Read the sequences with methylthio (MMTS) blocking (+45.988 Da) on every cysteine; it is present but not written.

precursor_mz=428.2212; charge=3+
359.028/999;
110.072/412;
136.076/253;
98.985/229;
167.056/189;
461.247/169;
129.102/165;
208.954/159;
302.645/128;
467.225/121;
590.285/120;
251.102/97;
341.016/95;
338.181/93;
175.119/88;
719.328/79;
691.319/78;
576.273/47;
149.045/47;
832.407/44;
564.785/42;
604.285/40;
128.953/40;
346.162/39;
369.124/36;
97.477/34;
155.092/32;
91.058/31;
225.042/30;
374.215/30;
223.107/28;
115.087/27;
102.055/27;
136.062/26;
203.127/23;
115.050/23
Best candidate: HQGKLEESAQR - 99%
Matched intensity: 27%; Cleavages seen: 6 of 10; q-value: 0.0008; Stretches of unproven order: H1-K4, A9-Q10
Assignments: immonium E at 102.055, immonium H at 110.072, y1 at 175.119, b6-H2O++ at 338.181, y3 at 374.215, y4 at 461.247, y10-NH3++ at 564.785, y5 at 590.285, y6 at 719.328, y7 at 832.407

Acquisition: The sample material stems from Saccharomyces cerevisiae. Proteolysis was carried out with trypsin. Instrument = Q Exactive.